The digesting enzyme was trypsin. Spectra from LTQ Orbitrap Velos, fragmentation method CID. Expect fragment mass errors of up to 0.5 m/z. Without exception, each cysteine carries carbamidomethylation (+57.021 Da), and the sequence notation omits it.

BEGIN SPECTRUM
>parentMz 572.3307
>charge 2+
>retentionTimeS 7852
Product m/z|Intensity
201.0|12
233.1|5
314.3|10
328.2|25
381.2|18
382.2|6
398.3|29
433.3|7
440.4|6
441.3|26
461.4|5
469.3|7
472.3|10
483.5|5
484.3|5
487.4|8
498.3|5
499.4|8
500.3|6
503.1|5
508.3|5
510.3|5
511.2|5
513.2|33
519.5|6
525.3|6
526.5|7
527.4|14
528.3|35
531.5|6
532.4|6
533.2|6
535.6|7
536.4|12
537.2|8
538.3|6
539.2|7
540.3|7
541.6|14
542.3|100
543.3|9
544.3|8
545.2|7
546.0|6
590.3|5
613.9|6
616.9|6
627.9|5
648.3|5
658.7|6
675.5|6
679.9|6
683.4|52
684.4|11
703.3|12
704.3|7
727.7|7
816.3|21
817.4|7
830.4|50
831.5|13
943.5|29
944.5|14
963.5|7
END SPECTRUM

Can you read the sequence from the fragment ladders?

The precursor appears at m/z 572.3307 with charge 2+; its neutral mass is 1142.647 Da.

y series, read from the C-terminus, beginning at water plus a proton (19.018):
y? 328.2: +309.2 = an open gap
y? 441.3: +113.1 = L/I
y? 683.4: +242.1 = a gap that fits E + L/I, or K/Q + N (order open)
y? 830.4: +147.0 = F
y? 943.5: +113.1 = L/I
Gap from the last y ion to MH+: 200.2 = a gap that fits A + E, or L/I + S, or T + V (order open)

b series from the N-terminal end, starting value H+ (1.007):
b2 201.0: +200.0 = a gap that fits A + E, or L/I + S, or T + V (order open)
b3 314.3: +113.3 = L/I
b5 590.3: +276.0 = a gap that fits E + F, or E + M(+15.99), or L/I + Y (order open)
b6 703.3: +113.0 = L/I
b7 816.3: +113.0 = L/I
b8 963.5: +147.2 = F
(MH+ - H2O) less the final b ion: 162.1 = an open gap

The complement of y 683.4 lies 129.0 from b 590.3: E

The steps fix (200.0 Da)LFELLF(162.1 Da), where a mass stands for residues that they leave open. L stands for leucine or isoleucine, which have the same mass.

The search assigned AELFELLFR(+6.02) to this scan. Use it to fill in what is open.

200.0 = AE (calculated 200.080)
162.1 = R(+6.02) (calculated 162.121)
Total: 1142.643 Da calculated, 1142.647 Da from the precursor.

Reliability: firm
Labelled peaks: 201.0 = b2, 314.3 = b3, 328.2 = y2, 441.3 = y3, 472.3 = y7^2, 536.4 = y4-H2O, 590.3 = b5, 683.4 = y5, 684.4 = y5 iso1, 703.3 = b6, 704.3 = b6 iso1, 816.3 = b7, 817.4 = b7 iso1, 830.4 = y6, 831.5 = y6 iso1, 943.5 = y7, 944.5 = y7 iso1, 963.5 = b8